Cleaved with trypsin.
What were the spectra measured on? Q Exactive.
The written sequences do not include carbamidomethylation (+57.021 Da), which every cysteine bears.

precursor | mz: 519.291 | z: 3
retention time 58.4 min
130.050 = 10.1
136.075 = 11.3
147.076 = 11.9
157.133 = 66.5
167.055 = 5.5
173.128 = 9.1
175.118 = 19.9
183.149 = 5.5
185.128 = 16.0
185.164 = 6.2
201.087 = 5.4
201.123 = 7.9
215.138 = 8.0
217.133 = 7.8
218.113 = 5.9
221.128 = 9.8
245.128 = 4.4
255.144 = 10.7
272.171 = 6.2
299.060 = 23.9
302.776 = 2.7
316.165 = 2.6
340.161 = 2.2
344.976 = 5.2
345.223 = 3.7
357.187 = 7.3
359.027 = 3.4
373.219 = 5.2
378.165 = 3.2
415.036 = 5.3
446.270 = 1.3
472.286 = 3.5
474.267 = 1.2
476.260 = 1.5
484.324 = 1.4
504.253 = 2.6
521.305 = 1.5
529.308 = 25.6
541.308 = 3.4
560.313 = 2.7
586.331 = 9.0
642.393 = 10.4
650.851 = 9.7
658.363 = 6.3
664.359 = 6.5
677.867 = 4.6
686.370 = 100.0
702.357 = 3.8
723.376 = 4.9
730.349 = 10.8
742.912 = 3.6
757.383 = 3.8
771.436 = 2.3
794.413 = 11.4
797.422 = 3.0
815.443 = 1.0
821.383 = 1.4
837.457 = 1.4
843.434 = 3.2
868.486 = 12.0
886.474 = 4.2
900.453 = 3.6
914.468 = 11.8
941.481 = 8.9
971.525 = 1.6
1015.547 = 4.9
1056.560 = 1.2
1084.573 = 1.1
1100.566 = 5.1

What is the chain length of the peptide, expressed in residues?
The peptide is 14 residues long.

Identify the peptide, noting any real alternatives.
AIAERFPELGVTPR, 99%

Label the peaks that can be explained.
- 686.37: y12 2+
- 157.13: a2
- 529.31: y5
- 175.12: y1
- 185.13: b2
- 868.49: y8
- 914.47: b8
- 255.14: y2-NH3
- 642.39: y6
- 650.85: y11 2+
- 173.13: VT-CO internal
- 586.33: y10 2+
- 201.12: VT internal
- 217.13: FP-CO internal
- 357.19: AER internal
- 272.17: y2
- 201.09: AE internal
- 373.22: y3
- 1015.55: y9
- 245.13: FP internal
- 886.47: a8
- 742.91: y13 2+
- 472.29: y4
- 541.31: b5
- 504.25: AERF internal
- 771.44: y7
- 1084.57: b10

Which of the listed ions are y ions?
y1, y2, y3, y4, y5, y6, y7, y8, y9, y10, y11, y12 and y13.